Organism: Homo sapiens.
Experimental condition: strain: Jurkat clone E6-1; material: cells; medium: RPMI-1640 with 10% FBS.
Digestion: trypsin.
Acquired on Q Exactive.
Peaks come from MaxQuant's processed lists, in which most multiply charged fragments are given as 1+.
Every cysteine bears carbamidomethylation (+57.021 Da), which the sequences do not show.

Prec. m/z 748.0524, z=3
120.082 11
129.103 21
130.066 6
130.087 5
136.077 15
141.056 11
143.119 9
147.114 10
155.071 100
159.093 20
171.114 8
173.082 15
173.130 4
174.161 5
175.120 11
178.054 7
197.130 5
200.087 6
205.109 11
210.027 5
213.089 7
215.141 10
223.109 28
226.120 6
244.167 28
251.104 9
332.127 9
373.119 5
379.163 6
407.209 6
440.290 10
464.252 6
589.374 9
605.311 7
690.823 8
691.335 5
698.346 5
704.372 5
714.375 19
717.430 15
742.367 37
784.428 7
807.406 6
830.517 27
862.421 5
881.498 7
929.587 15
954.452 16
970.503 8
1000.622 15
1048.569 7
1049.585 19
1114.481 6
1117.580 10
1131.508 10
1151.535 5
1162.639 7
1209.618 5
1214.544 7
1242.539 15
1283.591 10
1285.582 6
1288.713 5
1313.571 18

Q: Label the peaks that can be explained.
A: [(175.12, "y1 +R"), (589.37, "y5"), (717.43, "y6 +Q"), (830.52, "y7 +L"), (929.59, "y8 +V"), (1000.62, "y9 +A"), (1288.71, "y11 +CQ"), (251.10, "b2 +SY"), (407.21, "b3 +R"), (605.31, "b5 +PT"), (742.37, "b6 +H"), (954.45, "b8 +PD"), (1114.48, "b9 +C"), (1242.54, "b10 +Q"), (1313.57, "b11 +A"), (223.11, "a2"), (714.38, "a6"), (1214.54, "a10"), (1285.58, "a11"), (373.12, "int PDC"), (136.08, "imm(Y)")]

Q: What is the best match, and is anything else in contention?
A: SYRPTHPDCQAVLQTLLSR
Match confidence: confident, 99%